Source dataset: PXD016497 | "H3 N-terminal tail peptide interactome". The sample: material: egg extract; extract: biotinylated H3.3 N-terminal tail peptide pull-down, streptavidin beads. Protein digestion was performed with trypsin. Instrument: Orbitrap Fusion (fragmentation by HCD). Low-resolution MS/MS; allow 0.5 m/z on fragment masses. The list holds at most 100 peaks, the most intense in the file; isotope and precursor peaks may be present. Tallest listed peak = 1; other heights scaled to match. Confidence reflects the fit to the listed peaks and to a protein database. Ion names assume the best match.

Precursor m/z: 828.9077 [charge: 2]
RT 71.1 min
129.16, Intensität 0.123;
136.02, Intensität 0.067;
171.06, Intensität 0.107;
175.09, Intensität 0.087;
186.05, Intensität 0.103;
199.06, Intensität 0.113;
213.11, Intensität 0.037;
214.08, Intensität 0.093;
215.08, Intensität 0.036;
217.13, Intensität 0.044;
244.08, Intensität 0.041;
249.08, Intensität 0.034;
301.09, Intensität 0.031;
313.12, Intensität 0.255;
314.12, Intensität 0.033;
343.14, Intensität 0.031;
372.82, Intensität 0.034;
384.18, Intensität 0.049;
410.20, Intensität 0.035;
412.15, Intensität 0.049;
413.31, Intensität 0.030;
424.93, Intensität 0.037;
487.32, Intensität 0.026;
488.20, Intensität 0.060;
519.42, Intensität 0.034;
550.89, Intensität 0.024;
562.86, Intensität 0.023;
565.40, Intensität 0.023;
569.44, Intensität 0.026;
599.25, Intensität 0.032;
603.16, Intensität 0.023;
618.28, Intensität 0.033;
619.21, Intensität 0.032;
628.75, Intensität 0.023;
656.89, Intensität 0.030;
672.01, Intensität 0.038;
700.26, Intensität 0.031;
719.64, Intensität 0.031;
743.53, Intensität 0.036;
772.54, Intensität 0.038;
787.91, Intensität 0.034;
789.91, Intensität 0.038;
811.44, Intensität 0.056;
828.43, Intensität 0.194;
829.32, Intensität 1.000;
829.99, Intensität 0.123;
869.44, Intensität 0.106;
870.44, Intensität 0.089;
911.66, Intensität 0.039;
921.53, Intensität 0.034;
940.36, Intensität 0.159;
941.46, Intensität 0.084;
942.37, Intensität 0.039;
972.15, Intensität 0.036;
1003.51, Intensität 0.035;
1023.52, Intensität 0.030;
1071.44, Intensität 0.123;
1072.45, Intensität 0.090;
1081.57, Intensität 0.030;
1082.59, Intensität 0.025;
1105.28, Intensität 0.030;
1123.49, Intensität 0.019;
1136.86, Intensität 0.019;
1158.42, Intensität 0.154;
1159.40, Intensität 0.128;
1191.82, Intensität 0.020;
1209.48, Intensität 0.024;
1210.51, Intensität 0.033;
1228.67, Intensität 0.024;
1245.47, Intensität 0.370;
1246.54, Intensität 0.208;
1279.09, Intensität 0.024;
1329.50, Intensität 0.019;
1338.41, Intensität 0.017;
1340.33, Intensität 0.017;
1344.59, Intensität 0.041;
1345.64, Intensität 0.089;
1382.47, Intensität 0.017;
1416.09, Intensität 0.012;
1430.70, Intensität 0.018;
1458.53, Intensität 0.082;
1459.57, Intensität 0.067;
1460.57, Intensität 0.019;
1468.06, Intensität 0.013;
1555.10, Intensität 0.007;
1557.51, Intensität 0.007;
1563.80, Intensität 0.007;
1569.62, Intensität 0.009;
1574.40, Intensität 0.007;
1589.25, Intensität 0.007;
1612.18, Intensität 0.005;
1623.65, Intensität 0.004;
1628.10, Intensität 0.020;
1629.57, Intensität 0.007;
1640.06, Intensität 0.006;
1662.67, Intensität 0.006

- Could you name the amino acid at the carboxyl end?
  Arginine [R].

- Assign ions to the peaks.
  1245.47  y11+
313.12  b3+
1246.54  y11+ iso1
940.36  y8+
1158.42  y10+
1159.40  y10+ iso1
1071.44  y9+
199.06  b2+
171.06  a2+
869.44  y7+
1072.45  y9+ iso1
175.09  y1+
941.46  y8+ iso1
1458.53  y13+
136.02  imm. Y
1459.57  y13+ iso1
488.20  y4+
412.15  b4+
384.18  a4+
1344.59  y12+
619.21  y5+
700.26  b7-NH3+

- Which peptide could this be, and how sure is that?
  {"VVNVSSMASYMALER": 0.99}

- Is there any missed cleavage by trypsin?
  It has none.

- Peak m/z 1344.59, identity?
  m/z 1344.59 represents y12+, namely the last 12 residues (VSSMASYMALER), charge 1+.

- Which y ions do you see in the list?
  y1, y4, y5, y7, y8, y9, y10, y11, y12 and y13.